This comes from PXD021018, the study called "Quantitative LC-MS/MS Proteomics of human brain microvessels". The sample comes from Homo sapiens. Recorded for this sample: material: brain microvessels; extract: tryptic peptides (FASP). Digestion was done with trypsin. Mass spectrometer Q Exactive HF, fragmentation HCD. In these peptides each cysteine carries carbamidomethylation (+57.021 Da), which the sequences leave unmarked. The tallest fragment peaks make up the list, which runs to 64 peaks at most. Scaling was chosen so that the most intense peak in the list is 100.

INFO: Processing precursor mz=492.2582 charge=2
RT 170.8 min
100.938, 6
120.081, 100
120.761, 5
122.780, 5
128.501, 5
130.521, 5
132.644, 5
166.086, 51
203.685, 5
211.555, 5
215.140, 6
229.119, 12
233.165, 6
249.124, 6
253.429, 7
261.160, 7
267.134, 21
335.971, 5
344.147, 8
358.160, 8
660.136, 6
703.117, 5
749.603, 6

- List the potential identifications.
  VEDLFLTF [95%]

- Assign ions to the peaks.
  120.081 is Imm-F; 166.086 is y1; 215.140 is LT internal; 229.119 is b2; 233.165 is LF-CO internal; 249.124 is y2-H2O; 261.160 is LF internal; 267.134 is y2; 344.147 is b3; 358.160 is EDL internal

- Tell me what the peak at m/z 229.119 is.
  Assignment for m/z 229.119: b2, i.e. the first 2 residues (VE), charge 1+.

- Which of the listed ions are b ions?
  b2 and b3.